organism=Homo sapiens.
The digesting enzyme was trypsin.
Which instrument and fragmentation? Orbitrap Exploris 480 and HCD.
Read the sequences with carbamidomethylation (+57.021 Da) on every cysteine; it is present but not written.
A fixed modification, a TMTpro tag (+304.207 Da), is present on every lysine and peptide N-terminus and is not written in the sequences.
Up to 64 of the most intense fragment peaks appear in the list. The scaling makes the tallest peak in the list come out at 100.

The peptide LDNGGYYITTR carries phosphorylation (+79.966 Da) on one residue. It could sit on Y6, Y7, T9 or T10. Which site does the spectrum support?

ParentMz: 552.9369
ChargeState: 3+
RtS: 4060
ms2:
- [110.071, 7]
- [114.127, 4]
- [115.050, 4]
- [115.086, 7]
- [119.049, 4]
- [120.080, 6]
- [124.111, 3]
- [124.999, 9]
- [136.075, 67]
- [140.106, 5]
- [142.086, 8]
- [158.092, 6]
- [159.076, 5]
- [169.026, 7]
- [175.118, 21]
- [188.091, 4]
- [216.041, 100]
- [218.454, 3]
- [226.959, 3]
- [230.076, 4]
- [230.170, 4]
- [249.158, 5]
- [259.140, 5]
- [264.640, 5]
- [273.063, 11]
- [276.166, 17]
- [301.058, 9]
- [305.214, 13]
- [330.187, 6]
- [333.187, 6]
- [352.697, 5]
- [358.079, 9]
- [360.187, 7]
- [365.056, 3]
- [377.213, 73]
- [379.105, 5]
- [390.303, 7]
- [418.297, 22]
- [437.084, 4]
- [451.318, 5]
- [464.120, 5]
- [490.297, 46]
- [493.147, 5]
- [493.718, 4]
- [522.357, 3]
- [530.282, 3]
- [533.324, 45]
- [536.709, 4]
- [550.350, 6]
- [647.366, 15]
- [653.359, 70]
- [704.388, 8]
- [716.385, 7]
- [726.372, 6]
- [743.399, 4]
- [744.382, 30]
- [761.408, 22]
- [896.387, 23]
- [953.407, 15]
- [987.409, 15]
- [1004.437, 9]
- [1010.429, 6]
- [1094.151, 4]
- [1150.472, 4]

Y6, not Y7, is consistent with y5 at 653.359 and b6 at 1004.437. Localization to Y6 is in line with y3 at 377.213, y4 at 490.297 and y5 at 653.359; localization to T9 is not. The evidence from y3 at 377.213, y4 at 490.297 and y5 at 653.359 fits Y6 and not T10. Y6 is the modified position, so the peptide reads LDNGGY[Phospho]YITTR.

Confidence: very high
Fragment ions: 115.050 (internal-GG); 136.075 (immonium Y); 158.092 (y1-NH3); 175.118 (y1); 216.041 (immonium Y(ph)); 230.076 (internal-DN); 259.140 (y2-NH3); 273.063 (internal-GY[Phospho]-CO); 276.166 (y2); 301.058 (internal-GY[Phospho]); 305.214 (whole tag); 358.079 (internal-GGY[Phospho]); 360.187 (y3-NH3); 377.213 (y3); 390.303 (a1); 418.297 (b1); 464.120 (internal-GY[Phospho]Y); 490.297 (y4); 533.324 (b2); 647.366 (b3); 653.359 (y5); 704.388 (b4); 743.399 (b5-H2O); 744.382 (b5-NH3); 761.408 (b5); 896.387 (y6); 953.407 (y7); 987.409 (b6-NH3); 1004.437 (b6); 1010.429 (y8); 1150.472 (b7-NH3)